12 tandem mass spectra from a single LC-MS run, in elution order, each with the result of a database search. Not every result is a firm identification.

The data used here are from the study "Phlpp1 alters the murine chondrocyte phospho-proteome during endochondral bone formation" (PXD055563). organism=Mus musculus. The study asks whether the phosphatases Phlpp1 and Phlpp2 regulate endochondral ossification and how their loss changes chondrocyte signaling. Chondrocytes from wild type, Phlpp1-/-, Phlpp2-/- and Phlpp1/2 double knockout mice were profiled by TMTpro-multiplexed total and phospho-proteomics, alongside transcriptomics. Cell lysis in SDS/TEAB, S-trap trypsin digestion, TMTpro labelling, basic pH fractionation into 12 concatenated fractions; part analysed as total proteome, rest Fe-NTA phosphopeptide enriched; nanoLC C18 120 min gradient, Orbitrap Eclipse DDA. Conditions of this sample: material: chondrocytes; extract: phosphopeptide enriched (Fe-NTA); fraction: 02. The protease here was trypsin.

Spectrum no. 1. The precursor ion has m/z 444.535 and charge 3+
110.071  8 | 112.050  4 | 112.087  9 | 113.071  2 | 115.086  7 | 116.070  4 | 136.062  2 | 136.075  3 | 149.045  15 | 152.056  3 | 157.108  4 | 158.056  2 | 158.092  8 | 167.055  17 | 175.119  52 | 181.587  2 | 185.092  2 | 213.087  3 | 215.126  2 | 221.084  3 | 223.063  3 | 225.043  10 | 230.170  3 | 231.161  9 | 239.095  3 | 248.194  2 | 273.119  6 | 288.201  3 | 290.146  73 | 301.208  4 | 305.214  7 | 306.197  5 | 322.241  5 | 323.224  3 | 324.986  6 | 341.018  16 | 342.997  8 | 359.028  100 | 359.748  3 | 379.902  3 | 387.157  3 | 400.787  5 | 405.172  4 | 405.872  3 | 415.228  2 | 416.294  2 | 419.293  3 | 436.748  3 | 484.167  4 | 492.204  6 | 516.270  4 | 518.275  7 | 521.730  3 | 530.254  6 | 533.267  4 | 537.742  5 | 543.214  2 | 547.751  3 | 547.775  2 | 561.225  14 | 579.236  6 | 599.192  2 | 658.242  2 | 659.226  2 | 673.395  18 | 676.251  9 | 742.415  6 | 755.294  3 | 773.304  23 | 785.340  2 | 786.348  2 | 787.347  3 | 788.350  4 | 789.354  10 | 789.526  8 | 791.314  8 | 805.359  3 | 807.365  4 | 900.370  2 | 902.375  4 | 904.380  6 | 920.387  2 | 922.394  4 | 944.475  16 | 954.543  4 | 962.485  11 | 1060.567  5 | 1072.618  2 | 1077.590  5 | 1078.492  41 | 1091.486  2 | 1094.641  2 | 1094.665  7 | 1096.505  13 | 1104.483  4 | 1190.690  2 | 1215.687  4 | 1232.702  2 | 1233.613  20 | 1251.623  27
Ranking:
  (tmtpro)-RPDS(ph)SDDR [confident, 98%]
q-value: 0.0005; From protein: Zinc finger RNA-binding protein (Zfr, O88532); Species: Mus musculus; Observed mass: 1330.583 Da
Fragment ions:
112.087,imm R-NH3
157.108,y1-H2O
158.092,y1-NH3
175.119,y1
231.161,b1(2+)
273.119,y2-NH3
290.146,y2
305.214,intact tag
405.172,y3
415.228,b5-H3PO4(2+)
492.204,y4
521.730,b6(2+)
530.254,b7-H3PO4(2+)
561.225,y5-H3PO4
673.395,b3
676.251,y6-H3PO4
742.415,b4-H3PO4
773.304,y7-H3PO4
944.475,b6-H3PO4

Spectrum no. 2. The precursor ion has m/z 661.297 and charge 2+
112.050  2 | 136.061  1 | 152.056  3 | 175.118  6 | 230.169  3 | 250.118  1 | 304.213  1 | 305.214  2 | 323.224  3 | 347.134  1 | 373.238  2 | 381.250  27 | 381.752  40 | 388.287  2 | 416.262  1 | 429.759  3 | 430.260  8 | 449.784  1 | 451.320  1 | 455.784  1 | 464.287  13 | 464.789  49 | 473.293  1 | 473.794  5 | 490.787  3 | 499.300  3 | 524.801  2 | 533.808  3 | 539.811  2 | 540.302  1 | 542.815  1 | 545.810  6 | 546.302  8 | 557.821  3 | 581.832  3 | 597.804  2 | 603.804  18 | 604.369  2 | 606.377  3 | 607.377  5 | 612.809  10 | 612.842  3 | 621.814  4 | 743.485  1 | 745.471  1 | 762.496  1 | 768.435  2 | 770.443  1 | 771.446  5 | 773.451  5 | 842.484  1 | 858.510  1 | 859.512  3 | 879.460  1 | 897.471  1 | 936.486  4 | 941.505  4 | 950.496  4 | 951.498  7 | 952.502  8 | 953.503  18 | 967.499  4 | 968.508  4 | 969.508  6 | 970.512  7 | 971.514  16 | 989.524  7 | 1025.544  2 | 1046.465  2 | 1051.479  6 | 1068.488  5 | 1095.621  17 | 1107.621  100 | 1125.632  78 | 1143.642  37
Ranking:
  (ac)-SS(ph)PS(ph)PGK(tmtpro)R [leaning, 65%]
  (ac)-S(ph)SPS(ph)PGK(tmtpro)R [doubtful, 25%]
These differ only in where the modification sits.
From protein: Ubiquitin-conjugating enzyme E2 H (Ube2h, P62257); Species: Mus musculus; Observed mass: 1320.579 Da
Fragment ions (best match):
175.118,y1
305.214,intact tag
381.250,y4(2+)
464.287,y6-H3PO4(2+)
743.485,y4-H2O
1025.544,y6

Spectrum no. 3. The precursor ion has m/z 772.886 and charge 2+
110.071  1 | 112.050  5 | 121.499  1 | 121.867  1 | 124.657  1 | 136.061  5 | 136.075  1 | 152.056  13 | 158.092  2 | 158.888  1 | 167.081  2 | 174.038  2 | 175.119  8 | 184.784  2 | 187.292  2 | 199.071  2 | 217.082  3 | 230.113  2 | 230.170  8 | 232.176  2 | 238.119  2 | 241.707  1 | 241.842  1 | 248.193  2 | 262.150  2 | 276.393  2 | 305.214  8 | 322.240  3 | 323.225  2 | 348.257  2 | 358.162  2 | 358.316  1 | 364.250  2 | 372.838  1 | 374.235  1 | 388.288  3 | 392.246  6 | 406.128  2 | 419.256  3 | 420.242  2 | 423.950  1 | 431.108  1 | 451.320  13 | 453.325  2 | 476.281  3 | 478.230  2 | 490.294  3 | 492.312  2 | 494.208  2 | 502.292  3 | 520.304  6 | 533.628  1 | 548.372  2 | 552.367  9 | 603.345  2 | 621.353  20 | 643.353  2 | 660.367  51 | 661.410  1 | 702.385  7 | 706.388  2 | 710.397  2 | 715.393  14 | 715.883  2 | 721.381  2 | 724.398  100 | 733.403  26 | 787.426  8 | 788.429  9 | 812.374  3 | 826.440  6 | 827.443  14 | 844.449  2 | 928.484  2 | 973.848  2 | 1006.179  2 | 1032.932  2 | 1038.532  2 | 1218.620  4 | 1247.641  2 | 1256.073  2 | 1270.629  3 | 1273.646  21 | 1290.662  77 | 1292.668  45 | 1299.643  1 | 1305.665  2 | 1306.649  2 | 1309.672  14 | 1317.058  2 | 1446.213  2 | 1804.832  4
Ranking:
  (tmtpro)-SQTPS(ph)PSTLSR [fairly confident, 95%]
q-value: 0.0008; From protein: Ral GTPase-activating protein subunit alpha-1 (Ralgapa1, Q6GYP7); Species: Mus musculus; Observed mass: 1543.757 Da
Fragment ions:
158.092,y1-NH3
175.119,y1
262.150,y2
305.214,intact tag
364.250,a1
392.246,b1
476.281,y4
492.312,a2
502.292,b2-H2O
520.304,b2
603.345,b3-H2O
621.353,b3
660.367,y6
787.426,b5-H3PO4
826.440,y8-H3PO4

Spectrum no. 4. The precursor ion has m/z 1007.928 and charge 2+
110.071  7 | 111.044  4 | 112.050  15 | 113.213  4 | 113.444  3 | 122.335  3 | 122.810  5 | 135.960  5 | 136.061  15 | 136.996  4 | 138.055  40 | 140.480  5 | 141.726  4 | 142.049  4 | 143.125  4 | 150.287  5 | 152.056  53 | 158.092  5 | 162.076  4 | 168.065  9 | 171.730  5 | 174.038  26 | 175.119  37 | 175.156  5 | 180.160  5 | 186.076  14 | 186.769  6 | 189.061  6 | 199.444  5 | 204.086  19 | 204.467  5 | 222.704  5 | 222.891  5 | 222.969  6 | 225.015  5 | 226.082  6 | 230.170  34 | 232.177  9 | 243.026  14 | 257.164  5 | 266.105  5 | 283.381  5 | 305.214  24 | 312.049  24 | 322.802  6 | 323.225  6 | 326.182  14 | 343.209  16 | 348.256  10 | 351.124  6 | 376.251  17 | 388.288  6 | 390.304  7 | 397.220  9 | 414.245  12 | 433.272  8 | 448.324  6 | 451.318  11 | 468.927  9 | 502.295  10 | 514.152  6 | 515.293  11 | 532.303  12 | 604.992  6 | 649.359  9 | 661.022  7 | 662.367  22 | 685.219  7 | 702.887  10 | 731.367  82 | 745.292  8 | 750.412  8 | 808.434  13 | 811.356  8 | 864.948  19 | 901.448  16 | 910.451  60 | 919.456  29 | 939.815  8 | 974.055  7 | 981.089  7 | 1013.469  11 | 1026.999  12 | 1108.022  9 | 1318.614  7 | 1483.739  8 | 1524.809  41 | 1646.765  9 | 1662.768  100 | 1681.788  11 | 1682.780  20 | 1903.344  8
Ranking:
  (tmtpro)-AGS(ph)FTGPS(ph)DSETAPAR [leaning, 70%]
  (tmtpro)-AGSFT(ph)GPS(ph)DSETAPAR [doubtful, 15%]
  (tmtpro)-AGS(ph)FT(ph)GPSDSETAPAR [doubtful, 15%]
These differ only in where the modification sits.
From protein: Centrosomal protein of 170 kDa protein B (Cep170b, Q80U49); Species: Mus musculus; Observed mass: 2013.841 Da
Fragment ions (best match):
158.092,y1-NH3
175.119,y1
305.214,intact tag
326.182,y3-NH3
343.209,y3
348.256,a1
376.251,b1
397.220,y4-NH3
414.245,y4
433.272,b2
502.295,b3-H3PO4
515.293,y5
649.359,b4-H3PO4
731.367,y7
750.412,b5-H3PO4

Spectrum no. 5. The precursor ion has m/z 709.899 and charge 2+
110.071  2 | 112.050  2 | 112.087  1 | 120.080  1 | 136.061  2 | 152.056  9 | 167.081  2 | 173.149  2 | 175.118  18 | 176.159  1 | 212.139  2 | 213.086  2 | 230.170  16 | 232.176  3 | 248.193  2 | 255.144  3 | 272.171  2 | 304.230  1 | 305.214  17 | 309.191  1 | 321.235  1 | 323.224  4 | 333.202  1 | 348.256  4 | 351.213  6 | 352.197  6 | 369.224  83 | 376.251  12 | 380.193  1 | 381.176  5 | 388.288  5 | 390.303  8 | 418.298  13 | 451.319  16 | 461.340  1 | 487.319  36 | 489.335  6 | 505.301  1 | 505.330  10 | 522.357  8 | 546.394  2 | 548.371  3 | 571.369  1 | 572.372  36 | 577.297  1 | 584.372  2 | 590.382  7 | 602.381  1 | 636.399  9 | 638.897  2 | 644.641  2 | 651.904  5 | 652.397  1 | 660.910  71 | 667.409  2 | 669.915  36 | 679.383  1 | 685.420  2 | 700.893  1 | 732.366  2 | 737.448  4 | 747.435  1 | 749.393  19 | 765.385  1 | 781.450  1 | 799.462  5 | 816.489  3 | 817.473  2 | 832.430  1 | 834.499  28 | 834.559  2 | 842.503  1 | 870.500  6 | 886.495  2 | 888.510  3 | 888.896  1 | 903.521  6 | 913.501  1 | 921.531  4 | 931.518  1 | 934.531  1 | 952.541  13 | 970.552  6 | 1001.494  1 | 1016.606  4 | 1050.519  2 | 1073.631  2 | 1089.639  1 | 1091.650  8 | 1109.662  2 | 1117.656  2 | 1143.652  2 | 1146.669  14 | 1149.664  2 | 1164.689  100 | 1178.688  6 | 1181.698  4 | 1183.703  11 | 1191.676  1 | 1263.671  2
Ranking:
  (tmtpro)-LS(ph)PTNAK(tmtpro) [confident, 99%]
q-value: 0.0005; From protein: Mismatch repair endonuclease PMS2 (Pms2, P54279); Species: Mus musculus; Observed mass: 1417.783 Da
Fragment ions:
305.214,intact tag
369.224,y4(2+)
390.303,a1
418.298,b1
451.319,y1
487.319,b2-H3PO4
505.330,y2-NH3
522.357,y2
584.372,b3-H3PO4
636.399,y3
660.910,parent-H3PO4(2+)
685.420,b4-H3PO4
700.893,parent-H2O(2+)
737.448,y4
765.385,b4-H2O
799.462,b5-H3PO4
816.489,y5-H2O
817.473,y5-NH3
834.499,y5
870.500,b6-H3PO4
903.521,y6-H3PO4
1001.494,y6

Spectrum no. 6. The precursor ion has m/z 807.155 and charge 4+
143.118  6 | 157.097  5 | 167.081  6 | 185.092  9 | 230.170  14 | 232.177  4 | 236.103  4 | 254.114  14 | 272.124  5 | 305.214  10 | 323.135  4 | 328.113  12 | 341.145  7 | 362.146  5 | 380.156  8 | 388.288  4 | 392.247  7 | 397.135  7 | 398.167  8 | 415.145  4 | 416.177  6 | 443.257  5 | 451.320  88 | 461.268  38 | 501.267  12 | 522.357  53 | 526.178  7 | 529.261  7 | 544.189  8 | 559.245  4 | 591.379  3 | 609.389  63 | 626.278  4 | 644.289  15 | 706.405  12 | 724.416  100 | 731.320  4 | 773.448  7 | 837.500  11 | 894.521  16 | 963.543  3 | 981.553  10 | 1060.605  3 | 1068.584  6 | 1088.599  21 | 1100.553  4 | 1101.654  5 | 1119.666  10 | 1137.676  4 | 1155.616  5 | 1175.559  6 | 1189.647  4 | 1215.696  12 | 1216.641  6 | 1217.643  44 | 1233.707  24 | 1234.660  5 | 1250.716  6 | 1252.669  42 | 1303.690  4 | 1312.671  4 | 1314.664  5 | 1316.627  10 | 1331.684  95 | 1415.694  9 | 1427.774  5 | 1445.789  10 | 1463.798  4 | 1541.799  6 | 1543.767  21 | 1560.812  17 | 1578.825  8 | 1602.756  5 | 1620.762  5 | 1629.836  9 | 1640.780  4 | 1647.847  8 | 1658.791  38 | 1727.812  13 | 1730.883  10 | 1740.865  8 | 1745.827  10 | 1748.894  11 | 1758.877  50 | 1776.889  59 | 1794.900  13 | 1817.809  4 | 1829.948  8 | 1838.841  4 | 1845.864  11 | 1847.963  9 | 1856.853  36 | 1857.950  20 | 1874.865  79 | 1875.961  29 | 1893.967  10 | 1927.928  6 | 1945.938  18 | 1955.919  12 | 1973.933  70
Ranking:
  (tmtpro)-SS(ph)PK(tmtpro)ENPDDSEVPSSSGIDSAK(tmtpro) [confident, 99%]
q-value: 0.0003; From protein: General transcription factor IIIC, polypeptide 3 (Gtf3c3, Q3TMP1); Species: Mus musculus; Observed mass: 3224.591 Da
Fragment ions:
157.097,internal-PS-CO
167.081,internal-PS-H2O
185.092,internal-PS
254.114,internal-PSS-H2O
272.124,internal-PSS
305.214,intact tag
323.135,internal-ENP-H2O
328.113,internal-PDD
341.145,internal-ENP
392.247,b1
415.145,internal-PDDS
416.177,internal-PSSSG
451.320,y1
461.268,b2-H3PO4
522.357,y2
529.261,internal-PSSSGI
544.189,internal-PDDSE
559.245,b2
591.379,y3-H2O
609.389,y3
706.405,y4-H2O
724.416,y4
773.448,internal-PK(tmtpro)EN
837.500,y5
894.521,y6
963.543,y7-H2O
981.553,y7
1060.605,a4
1068.584,y8
1088.599,b4
1119.666,b5-H3PO4
1155.616,y9
1189.647,a5
1217.643,b5
1233.707,b6-H3PO4
1234.660,y10-H2O
1252.669,y10
1303.690,a6
1314.664,b6-NH3
1331.684,b6
1445.789,b8-H3PO4
1543.767,b8
1560.812,b9-H3PO4
1640.780,b9-H2O
1647.847,b10-H3PO4
1658.791,b9
1727.812,b10-H2O
1745.827,b10
1776.889,b11-H3PO4
1856.853,b11-H2O
1874.865,b11
1875.961,b12-H3PO4
1945.938,a12
1955.919,b12-H2O
1973.933,b12

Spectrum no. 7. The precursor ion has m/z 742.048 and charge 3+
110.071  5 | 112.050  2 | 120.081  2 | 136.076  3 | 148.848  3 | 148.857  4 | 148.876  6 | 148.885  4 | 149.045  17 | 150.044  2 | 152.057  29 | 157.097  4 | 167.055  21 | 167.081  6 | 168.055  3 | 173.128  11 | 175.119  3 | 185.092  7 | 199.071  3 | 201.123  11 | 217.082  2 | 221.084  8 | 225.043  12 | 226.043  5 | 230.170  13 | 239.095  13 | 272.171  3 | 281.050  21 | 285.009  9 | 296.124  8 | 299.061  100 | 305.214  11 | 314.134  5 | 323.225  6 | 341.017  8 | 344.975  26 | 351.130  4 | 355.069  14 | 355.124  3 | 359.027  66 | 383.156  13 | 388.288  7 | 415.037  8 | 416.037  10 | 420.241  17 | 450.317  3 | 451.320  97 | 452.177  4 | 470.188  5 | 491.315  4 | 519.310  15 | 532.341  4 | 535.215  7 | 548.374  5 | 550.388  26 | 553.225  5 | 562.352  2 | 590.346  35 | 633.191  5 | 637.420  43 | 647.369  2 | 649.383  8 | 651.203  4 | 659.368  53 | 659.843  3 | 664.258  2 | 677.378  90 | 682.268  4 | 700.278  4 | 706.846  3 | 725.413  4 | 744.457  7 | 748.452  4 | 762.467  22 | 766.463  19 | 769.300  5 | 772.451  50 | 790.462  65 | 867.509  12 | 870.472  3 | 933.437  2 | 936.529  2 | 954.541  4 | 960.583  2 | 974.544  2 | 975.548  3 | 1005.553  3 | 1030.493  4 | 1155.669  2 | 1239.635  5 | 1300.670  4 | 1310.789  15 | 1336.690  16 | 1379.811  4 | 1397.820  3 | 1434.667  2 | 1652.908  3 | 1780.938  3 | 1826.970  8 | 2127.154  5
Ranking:
  (tmtpro)-DVASIPSES(ph)STESVK(tmtpro) [fairly confident, 85%]
  (tmtpro)-DVASIPS(ph)ESSTESVK(tmtpro) [doubtful, 10%]
These differ only in where the modification sits.
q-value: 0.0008; From protein: E3 ubiquitin-protein ligase DZIP3 (Dzip3, Q7TPV2); Species: Mus musculus; Observed mass: 2223.122 Da
Fragment ions (best match):
157.097,internal-PS-CO
167.081,internal-PS-H2O
173.128,internal-SI-CO
185.092,internal-PS
199.071,internal-SE-H2O
201.123,internal-SI
217.082,internal-SE
296.124,internal-PSE-H2O
305.214,intact tag
314.134,internal-PSE
420.241,b1
451.320,y1
491.315,a2
519.310,b2
550.388,y2
562.352,a3
590.346,b3
637.420,y3
649.383,a4
659.368,b4-H2O
677.378,b4
748.452,y4-H2O
762.467,a5
766.463,y4
772.451,b5-H2O
790.462,b5
867.509,y5
936.529,y6-H2O
954.541,y6
974.544,b7
1239.635,y9-H3PO4
1336.690,y10-H3PO4
1434.667,y10

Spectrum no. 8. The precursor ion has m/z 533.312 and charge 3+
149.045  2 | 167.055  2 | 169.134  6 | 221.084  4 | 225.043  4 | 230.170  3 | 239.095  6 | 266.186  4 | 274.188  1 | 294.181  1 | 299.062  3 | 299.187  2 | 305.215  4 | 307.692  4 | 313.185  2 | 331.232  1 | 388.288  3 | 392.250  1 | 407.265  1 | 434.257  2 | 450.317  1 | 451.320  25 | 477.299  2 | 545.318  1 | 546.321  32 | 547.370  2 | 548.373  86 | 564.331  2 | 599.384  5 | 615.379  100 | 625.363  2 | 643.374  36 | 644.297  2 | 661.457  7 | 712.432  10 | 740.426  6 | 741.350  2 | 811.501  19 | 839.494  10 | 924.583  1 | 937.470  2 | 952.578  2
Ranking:
  (tmtpro)-TAS(ph)PPVLPK(tmtpro) [confident, 99%]
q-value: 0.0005; From protein: PR domain zinc finger protein 2 (Prdm2, A2A7B5); Species: Mus musculus; Observed mass: 1596.914 Da
Fragment ions:
294.181,internal-PPV
305.215,intact tag
331.232,y3(2+)
407.265,internal-PPVL
451.320,y1
477.299,b2
546.321,b3-H3PO4
548.373,y2
643.374,b4-H3PO4
644.297,b3
661.457,y3
740.426,b5-H3PO4
741.350,b4
839.494,b6-H3PO4
937.470,b6
952.578,b7-H3PO4

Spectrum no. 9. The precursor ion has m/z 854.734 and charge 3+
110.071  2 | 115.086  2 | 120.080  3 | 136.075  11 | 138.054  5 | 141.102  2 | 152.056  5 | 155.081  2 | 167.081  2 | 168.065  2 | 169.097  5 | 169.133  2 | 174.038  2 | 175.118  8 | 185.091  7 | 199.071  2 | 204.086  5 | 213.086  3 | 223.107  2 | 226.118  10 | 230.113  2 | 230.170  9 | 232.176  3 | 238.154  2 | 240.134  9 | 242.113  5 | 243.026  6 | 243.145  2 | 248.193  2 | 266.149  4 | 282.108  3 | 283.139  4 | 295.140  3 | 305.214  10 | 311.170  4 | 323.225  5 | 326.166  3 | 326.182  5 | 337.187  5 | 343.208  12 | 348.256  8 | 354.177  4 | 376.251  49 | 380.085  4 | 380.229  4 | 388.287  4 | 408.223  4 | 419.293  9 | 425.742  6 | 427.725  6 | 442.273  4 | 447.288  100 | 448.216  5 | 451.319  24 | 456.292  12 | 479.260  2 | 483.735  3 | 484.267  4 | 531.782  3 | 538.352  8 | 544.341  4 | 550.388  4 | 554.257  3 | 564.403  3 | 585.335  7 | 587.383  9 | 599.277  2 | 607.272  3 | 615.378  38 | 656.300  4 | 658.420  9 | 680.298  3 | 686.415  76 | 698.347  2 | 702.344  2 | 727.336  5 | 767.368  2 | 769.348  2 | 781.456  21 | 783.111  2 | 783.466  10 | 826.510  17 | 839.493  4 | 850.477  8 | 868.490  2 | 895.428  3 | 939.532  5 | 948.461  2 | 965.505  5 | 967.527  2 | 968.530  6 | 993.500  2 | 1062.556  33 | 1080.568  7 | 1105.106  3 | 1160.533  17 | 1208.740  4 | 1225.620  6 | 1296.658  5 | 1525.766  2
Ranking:
  (ac)-AAGPQSSGAAVSAAAYPDS(ph)PVELPAR [confident, 99%]
From protein: Transmembrane protein 42 (Tmem42, Q9CR22); Species: Mus musculus; Observed mass: 2561.180 Da
Fragment ions:
136.075,imm Y
167.081,b2-H2O
175.118,y1
185.091,b2
226.118,internal-AGP
230.113,internal-SAA
242.113,b3
283.139,internal-GPQ
326.182,y3-NH3
343.208,y3
354.177,internal-AGPQ
380.085,internal-PDS(ph)
425.742,y8-H3PO4(2+)
456.292,y4
531.782,y10-H3PO4(2+)
554.257,b6
585.335,y5
680.298,b8-H2O
769.348,b9
781.456,y7
850.477,y8-H3PO4
948.461,y8
965.505,y9-H3PO4
1062.556,y10-H3PO4
1160.533,y10
1225.620,y11-H3PO4
1296.658,y12-H3PO4
1525.766,y15-H3PO4

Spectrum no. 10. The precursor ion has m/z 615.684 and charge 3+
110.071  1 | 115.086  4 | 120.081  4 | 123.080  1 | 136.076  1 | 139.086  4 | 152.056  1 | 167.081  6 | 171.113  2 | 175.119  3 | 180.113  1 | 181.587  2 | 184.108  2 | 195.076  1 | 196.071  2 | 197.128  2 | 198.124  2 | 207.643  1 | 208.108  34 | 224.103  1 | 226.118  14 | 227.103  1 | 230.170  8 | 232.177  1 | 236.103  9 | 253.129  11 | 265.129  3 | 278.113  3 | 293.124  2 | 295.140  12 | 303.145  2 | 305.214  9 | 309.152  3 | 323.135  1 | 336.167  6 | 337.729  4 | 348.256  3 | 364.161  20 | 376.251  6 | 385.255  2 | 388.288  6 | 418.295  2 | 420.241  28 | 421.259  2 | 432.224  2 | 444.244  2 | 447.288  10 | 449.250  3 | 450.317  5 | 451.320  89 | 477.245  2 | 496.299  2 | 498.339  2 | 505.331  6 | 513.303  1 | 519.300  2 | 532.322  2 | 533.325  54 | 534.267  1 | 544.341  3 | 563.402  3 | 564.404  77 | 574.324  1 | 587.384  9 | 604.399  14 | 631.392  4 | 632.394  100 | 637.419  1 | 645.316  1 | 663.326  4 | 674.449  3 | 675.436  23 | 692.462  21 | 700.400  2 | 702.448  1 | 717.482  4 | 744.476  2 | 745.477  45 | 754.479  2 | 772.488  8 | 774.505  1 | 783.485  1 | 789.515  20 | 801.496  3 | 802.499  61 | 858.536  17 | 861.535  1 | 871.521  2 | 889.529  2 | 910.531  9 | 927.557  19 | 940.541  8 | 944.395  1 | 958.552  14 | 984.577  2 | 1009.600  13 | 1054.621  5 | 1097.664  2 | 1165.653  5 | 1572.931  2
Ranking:
  (tmtpro)-DLVLGSS(ph)PQLK(tmtpro) [confident, 98%]
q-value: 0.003; From protein: Ankyrin repeat domain-containing protein SOWAHC (Sowahc, Q8C0J6); Species: Mus musculus; Observed mass: 1844.030 Da
Fragment ions:
171.113,internal-LG
198.124,internal-PQ-CO
226.118,internal-PQ
305.214,intact tag
420.241,b1
451.320,y1
505.331,a2
533.325,b2
564.404,y2
604.399,a3
632.394,b3
674.449,y3-H2O
675.436,y3-NH3
692.462,y3
717.482,a4
745.477,b4
772.488,y4-NH3
774.505,a5
789.515,y4
802.499,b5
858.536,y5-H3PO4
861.535,a6
871.521,b6-H2O
889.529,b6
958.552,b7-H3PO4

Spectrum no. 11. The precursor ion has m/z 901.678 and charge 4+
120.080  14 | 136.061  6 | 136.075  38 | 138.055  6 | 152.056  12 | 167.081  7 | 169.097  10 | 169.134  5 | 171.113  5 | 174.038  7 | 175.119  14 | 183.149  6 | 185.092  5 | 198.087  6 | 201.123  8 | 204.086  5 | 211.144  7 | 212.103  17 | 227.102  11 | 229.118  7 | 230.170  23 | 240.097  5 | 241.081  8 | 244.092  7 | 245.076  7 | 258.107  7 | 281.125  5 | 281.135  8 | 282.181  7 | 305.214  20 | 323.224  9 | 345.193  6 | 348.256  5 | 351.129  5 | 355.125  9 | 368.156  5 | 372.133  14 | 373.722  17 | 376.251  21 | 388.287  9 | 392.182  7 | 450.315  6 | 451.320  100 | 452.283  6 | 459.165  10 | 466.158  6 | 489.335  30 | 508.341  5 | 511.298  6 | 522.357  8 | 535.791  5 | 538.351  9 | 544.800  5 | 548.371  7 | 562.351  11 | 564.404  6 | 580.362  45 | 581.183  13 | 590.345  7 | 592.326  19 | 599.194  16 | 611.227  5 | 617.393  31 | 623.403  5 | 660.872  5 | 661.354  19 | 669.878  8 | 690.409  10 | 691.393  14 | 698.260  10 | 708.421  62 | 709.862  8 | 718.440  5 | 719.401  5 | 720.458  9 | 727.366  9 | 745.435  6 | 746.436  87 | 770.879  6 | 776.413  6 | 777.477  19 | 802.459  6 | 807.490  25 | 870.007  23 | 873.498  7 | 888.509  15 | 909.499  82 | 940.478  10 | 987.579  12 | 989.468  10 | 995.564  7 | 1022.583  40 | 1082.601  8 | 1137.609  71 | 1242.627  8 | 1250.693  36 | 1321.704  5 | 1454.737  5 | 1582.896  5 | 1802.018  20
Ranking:
  (tmtpro)-AIQEYIDLSSDTEDVS(ph)PNC(cam)SSTVQEK(tmtpro) [tentative, 45%]
  (tmtpro)-AIQEYIDLSS(ph)DTEDVSPNC(cam)SSTVQEK(tmtpro) [doubtful, 25%]
  (tmtpro)-AIQEYIDLSSDT(ph)EDVSPNC(cam)SSTVQEK(tmtpro) [doubtful, 15%]
  (tmtpro)-AIQEYIDLS(ph)SDTEDVSPNC(cam)SSTVQEK(tmtpro) [doubtful, 10%]
These differ only in where the modification sits.
From protein: SWI/SNF-related matrix-associated actin-dependent regulator of chromatin subfamily A containing DEAD/H box 1 (Smarcad1, Q04692); Species: Mus musculus; Observed mass: 3602.683 Da
Fragment ions (best match):
136.075,imm Y
201.123,internal-LS
212.103,internal-PN
229.118,internal-ID
240.097,internal-QE-H2O
245.076,internal-ED
258.107,internal-QE
305.214,intact tag
348.256,a1
372.133,internal-PNC(cam)
376.251,b1
392.182,internal-YID
451.320,y1
459.165,internal-PNC(cam)S
489.335,b2
562.351,y2-H2O
580.362,y2
617.393,b3
690.409,y3-H2O
691.393,y3-NH3
708.421,y3
718.440,a4
727.366,y10(2+)
746.436,b4
807.490,y4
909.499,b5
995.564,y6
1022.583,b6
1082.601,y7
1137.609,b7
1242.627,y8
1250.693,b8

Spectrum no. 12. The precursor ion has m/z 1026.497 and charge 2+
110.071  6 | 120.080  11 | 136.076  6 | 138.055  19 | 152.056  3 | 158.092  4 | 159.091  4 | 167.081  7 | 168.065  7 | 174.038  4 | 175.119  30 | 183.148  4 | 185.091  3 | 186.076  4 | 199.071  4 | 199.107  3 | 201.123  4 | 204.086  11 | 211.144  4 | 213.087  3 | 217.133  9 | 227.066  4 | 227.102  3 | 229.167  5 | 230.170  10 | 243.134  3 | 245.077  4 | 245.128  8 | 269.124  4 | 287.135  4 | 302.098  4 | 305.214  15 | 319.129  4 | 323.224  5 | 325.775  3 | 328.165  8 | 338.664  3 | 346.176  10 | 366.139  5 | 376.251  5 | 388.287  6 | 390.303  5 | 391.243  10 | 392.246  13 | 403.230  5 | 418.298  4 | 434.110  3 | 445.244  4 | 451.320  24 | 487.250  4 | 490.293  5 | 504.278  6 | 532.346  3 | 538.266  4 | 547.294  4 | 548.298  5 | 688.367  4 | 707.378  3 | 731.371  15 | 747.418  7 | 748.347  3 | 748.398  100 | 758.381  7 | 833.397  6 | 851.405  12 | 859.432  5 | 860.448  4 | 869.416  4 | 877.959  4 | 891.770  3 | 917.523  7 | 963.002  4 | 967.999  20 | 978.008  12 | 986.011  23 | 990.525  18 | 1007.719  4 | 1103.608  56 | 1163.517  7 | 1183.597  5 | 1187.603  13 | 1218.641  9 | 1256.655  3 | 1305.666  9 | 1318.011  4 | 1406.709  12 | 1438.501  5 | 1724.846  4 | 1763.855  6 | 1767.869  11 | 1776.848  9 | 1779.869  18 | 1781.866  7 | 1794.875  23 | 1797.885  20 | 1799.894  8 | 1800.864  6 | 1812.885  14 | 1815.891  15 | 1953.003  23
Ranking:
  (tmtpro)-SSS(ph)TSDILEPFTVER [leaning, 80%]
  (tmtpro)-SS(ph)STSDILEPFTVER [doubtful, 15%]
These differ only in where the modification sits.
From protein: Ral GTPase-activating protein subunit alpha-1 (Ralgapa1, Q6GYP7); Species: Mus musculus; Observed mass: 2050.979 Da
Fragment ions (best match):
120.080,imm F
158.092,y1-NH3
175.119,y1
287.135,y2-NH3
305.214,intact tag
328.165,internal-PFT-H2O
346.176,internal-PFT
392.246,b1
403.230,y3
445.244,internal-PFTV
487.250,y4-NH3
504.278,y4
548.298,b3-H3PO4
731.371,y6-NH3
748.398,y6
851.405,b6-H3PO4
859.432,y7-H2O
990.525,y8
1103.608,y9
1218.641,y10
1305.666,y11
1406.709,y12